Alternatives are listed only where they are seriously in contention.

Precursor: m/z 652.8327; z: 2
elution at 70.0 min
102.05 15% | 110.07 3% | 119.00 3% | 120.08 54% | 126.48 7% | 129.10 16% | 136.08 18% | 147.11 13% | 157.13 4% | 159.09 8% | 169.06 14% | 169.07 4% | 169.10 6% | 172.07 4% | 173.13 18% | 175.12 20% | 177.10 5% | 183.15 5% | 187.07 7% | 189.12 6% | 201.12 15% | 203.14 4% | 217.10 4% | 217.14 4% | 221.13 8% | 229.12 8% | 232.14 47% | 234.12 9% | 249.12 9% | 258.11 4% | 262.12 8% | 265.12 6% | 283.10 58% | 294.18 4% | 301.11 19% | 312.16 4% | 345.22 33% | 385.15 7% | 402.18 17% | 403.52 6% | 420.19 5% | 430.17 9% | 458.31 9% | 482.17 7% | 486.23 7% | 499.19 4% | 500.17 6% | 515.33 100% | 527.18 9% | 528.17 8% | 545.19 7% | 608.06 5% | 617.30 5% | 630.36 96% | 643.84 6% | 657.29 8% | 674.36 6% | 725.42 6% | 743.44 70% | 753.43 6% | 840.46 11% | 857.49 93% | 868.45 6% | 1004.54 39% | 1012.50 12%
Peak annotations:
  175.12 y1 +R
  232.14 y2 +G
  345.22 y3 +L
  458.31 y4 +L
  515.33 y5 +G
  630.36 y6 +D
  743.44 y7 +L
  857.49 y8 +N
  1004.54 y9 +F
  187.07 b2 +EG
  301.11 b3 +N
  725.42 y7-18
  840.46 y8-17
  169.06 b2-18
  283.10 b3-18
  430.17 b4-18
  545.19 b5-17
  102.05 a1
  172.07 internal GN
  201.12 internal LD-28
  229.12 internal LD
  234.12 internal NF-28
  262.12 internal NF
  120.08 imm. F
Best hit: EGNFNLDGLLGR
P(correct): 0.99
Other contenders: none close
Mods: none
Molecular formula: C56H89N17O19
Mass error: -0.9 ppm
Cleavages seen: 10 of 11
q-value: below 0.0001
From protein: D-lactate dehydrogenase (SMACR_01464, A0A8S8ZUD3)
Position in protein: 146-157
Neutral mass: 1303.651 Da
Order not shown by the fragments: E1-G2

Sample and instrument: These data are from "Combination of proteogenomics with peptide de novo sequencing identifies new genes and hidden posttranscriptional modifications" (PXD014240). Organism: Sordaria macrospora. Conditions of this sample: strain: R19027 (wild type); genotype: wild type; genome: PRJNA391581; material: mycelium; time: 7 days; medium: BMM liquid medium; method: trypsin digestion, pH 8. Protease: trypsin.